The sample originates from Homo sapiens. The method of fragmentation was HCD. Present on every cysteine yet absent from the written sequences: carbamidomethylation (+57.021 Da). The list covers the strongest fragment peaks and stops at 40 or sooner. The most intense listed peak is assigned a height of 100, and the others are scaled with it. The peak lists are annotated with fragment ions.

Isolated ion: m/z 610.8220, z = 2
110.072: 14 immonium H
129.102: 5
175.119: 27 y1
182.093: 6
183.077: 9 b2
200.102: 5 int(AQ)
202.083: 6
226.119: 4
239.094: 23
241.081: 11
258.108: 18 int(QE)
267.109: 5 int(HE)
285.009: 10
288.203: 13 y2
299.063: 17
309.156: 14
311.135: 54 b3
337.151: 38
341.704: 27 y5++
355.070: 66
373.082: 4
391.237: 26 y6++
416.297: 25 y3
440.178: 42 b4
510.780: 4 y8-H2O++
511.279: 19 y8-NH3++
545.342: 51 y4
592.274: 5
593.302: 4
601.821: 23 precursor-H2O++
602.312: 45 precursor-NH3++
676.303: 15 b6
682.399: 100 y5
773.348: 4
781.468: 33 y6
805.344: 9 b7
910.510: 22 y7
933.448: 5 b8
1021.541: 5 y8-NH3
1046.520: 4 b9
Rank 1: (-17.03)-QAQEVHEKLR
Match confidence: confident
PTMs: cyclisation to pyroglutamate on the N-terminus | Intensity explained: 74% | Protein: Triosephosphate isomerase (TPI1, P60174) | Residues: 181-190 | Residues the ladder does not order: Q1-A2